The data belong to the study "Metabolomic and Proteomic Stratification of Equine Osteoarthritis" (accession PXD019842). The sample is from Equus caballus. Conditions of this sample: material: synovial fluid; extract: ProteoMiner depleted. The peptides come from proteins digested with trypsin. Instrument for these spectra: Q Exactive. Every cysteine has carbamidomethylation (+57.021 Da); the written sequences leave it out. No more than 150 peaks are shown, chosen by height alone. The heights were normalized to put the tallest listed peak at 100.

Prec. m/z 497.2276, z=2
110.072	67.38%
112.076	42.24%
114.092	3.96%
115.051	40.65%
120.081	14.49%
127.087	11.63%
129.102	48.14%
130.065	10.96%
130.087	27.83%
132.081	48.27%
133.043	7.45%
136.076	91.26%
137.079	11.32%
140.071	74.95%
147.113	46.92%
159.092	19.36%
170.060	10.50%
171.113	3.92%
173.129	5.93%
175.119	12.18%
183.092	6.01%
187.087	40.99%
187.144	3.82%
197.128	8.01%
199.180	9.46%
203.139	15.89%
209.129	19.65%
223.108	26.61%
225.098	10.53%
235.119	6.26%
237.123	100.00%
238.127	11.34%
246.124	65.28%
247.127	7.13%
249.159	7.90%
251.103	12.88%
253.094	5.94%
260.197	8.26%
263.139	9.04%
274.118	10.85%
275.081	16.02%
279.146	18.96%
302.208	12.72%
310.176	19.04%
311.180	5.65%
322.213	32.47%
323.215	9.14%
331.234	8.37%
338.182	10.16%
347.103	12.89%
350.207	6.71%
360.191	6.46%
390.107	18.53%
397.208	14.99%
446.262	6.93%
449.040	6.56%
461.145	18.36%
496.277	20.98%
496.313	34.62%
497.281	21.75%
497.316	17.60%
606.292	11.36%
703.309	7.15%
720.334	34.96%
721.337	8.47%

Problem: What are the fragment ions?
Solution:
246.12 a2
129.10 y1-H2O
147.11 y1
720.33 y6
130.09 y1-NH3
159.09 Imm-W
390.11 int NCD
461.15 int NCDA
347.10 int CDA
606.29 y5
274.12 b2
721.34 y6 isotope
331.23 y3
260.20 y2
133.04 Imm-C(cam)
703.31 y6-NH3
247.13 a2 isotope
446.26 y4

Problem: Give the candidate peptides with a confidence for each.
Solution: SWNCDALK (prob. 99%)

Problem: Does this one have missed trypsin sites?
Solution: No missed cleavages.

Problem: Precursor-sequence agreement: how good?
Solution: The calculated m/z comes out at 497.2266, for an error of +2.1 ppm.